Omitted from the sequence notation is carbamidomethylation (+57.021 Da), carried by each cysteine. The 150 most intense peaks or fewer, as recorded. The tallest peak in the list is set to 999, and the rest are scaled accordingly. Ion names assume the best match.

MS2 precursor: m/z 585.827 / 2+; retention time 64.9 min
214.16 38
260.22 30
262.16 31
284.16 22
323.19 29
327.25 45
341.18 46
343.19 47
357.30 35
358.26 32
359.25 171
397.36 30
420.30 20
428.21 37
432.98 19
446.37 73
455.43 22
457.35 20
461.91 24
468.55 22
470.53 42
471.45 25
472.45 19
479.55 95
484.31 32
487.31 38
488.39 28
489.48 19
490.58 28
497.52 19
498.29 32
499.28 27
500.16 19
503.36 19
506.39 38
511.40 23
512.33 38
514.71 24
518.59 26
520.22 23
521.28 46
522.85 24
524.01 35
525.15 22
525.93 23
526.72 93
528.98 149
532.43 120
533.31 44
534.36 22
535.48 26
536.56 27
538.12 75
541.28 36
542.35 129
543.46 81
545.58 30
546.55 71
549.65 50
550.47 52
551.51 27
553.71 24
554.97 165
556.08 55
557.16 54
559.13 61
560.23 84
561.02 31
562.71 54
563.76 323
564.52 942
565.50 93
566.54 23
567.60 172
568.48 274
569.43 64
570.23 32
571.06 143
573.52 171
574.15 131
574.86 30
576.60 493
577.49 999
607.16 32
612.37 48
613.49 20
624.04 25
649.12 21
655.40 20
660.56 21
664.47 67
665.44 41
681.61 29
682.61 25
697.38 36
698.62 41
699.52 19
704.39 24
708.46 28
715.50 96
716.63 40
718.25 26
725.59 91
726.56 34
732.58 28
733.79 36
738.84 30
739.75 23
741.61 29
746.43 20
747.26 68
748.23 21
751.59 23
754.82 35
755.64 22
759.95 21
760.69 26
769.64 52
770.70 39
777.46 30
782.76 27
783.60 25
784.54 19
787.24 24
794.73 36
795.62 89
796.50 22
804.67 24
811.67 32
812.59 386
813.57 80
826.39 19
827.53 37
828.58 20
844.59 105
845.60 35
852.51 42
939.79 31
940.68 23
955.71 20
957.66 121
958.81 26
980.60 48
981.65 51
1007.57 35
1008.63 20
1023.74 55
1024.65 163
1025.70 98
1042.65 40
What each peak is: y(2) at 262.16, y(3) at 359.25, y(4) at 446.37, y(6) at 715.50, y(7) at 844.59, y(8) at 957.66, y(8)++ at 479.55, y(9)++ at 528.98, b(2) at 214.16, b(3) at 327.25, b(5) at 612.37, b(6) at 725.59, b(7) at 812.59, b(9) at 1024.65, y(5)-NH3 at 542.35, b(7)-NH3 at 795.62, precursor-H2O++ at 576.60, b(5) isotope at 613.49, y(6) isotope at 716.63, b(6) isotope at 726.56, b(7)-NH3 isotope at 796.50, b(7) isotope at 813.57, y(7) isotope at 845.60, y(8) isotope at 958.81, b(9) isotope at 1025.70
Interpretation: (carb)-AVIERISPDK
P(correct): 90%
PTMs: carbamylation on the N-terminus
Share of listed intensity explained: 27%
Backbone bonds with an ion: 9 of 9
Protein: Bifunctional protein FolD (folD, P54382)
Location: 108-117
Protein's organism: Bacillus subtilis
Observed mass: 1169.639 Da

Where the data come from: Sample origin: Bacillus subtilis subsp. subtilis str. 168. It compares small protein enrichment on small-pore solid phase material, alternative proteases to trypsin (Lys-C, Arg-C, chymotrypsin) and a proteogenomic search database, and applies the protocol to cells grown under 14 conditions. Experimental condition: strain: 168 trp+; material: cells; extract: Lys-C digest; method: LTQ Orbitrap Elite, CID. Protein digestion was performed with trypsin. Peptides were fragmented with CID. MS2 resolution: low (0.5 m/z tolerance).